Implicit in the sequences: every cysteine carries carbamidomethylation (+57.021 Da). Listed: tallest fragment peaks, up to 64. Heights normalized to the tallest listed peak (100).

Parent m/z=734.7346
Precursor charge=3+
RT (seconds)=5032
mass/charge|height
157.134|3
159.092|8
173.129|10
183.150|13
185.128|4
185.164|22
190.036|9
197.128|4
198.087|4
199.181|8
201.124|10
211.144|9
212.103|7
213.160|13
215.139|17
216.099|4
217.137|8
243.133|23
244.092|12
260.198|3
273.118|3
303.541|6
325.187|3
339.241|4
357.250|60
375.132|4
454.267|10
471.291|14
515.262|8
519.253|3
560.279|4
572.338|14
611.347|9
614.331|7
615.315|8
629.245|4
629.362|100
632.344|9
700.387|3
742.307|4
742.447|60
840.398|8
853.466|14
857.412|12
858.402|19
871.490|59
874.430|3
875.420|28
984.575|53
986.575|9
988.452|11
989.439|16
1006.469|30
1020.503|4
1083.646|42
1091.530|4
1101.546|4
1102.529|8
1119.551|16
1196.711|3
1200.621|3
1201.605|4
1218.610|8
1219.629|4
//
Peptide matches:
1. VTFNGLN[Deamidated]QMIVIELGTNPLK, medium
2. VTFNGLNQ[Deamidated]MIVIELGTNPLK, very low
Localization is not certain.
Protein: Decorin (DCN, P07585); Protein's organism: Homo sapiens
Peak identities under the best match:
173.129  a2
183.150  internal PL-28
185.164  internal IV-28
198.087  internal TN-18
201.124  b2
211.144  internal PL
212.103  internal NP
213.160  internal IV
215.139  internal IE-28
216.099  internal TN
243.133  internal IE
244.092  internal N[Deamidated]Q
260.198  y2
273.118  internal GTN
325.187  internal NPL
339.241  y3-18
357.250  y3
375.132  internal N[Deamidated]QM
454.267  y4-17
471.291  y4
519.253  b5
572.338  y5
611.347  y6-18
614.331  b6-18
615.315  b6-17
629.362  y6
632.344  b6
742.447  y7
853.466  y8-18
857.412  b8-18
858.402  b8-17
871.490  y8
875.420  b8
984.575  y9
988.452  b9-18
989.439  b9-17
1006.469  b9
1083.646  y10
1101.546  b10-18
1102.529  b10-17
1119.551  b10
1196.711  y11
1200.621  b11-18
1201.605  b11-17
1218.610  b11

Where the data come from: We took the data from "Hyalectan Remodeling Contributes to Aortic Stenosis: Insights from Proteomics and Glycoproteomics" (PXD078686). In terms of species, the sample is from Homo sapiens. Conditions of this sample: material: aortic valve leaflet; extract: 4 M guanidine hydrochloride extract (core matrisome), deglycosylated. The proteins were cleaved with trypsin. Instrument: Q Exactive HF; fragmentation: HCD.